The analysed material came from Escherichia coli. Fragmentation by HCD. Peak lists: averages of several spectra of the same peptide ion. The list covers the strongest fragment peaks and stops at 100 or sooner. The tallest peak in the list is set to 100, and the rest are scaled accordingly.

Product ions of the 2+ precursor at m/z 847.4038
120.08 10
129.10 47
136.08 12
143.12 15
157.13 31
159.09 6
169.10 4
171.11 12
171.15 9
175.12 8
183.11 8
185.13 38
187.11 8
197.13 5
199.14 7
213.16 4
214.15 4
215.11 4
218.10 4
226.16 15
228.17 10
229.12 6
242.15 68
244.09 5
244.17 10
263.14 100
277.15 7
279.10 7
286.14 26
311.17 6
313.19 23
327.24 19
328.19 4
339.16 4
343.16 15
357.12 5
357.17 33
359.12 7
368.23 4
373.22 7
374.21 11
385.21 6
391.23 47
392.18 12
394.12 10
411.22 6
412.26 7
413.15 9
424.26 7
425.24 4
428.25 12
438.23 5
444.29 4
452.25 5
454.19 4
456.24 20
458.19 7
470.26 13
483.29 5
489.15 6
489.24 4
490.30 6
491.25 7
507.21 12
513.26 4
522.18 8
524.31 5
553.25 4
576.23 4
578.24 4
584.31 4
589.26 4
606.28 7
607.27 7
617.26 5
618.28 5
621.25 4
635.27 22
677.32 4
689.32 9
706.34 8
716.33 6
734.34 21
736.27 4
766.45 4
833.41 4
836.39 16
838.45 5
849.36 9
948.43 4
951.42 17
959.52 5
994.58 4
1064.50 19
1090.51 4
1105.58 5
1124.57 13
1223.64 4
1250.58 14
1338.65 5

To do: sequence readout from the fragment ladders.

For precursor m/z 847.4038 and charge 2+: neutral mass 1692.793 Da.

y-ion series, C-terminus onward, starting at 19.018 (water plus a proton):
y1 175.12: +156.10 = R
y3 374.21: +199.09 = maybe A + Q; order not shown
y4 489.24: +115.03 = D
y6 689.32: +200.08 = maybe A + E, or C + P; order not shown
y7 836.39: +147.07 = F
y8 951.42: +115.03 = D
y9 1064.50: +113.08 = L/I
y10 1250.58: +186.08 = W
Subtract the last y ion from the whole peptide (MH+): 443.22 = a gap (residues unknown)

b series read N-terminus first; origin at a proton (1.007):
b2 199.14: +198.13 = possibly V + V
b3 313.19: +114.05 = N

From b 313.19, y 1250.58 and the neutral mass: 131.04 = M

Result: [198.13 Da]NMWLDF[200.08 Da]D[199.09 Da]R, incomplete where a mass is shown. Any L could be I.

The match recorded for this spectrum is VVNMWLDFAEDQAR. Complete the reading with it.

- VV: calculated 198.137, observed 198.13
- AE: calculated 200.080, observed 200.08
- QA: calculated 199.096, observed 199.09
Total: 1692.793 Da calculated, 1692.793 Da from the precursor.

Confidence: 99%
Assignments:
175.12 → y1
374.21 → y3
489.24 → y4
689.32 → y6
836.39 → y7
951.42 → y8
1064.50 → y9
1250.58 → y10
199.14 → b2
313.19 → b3
171.15 → a2
120.08 → immonium F
159.09 → immonium W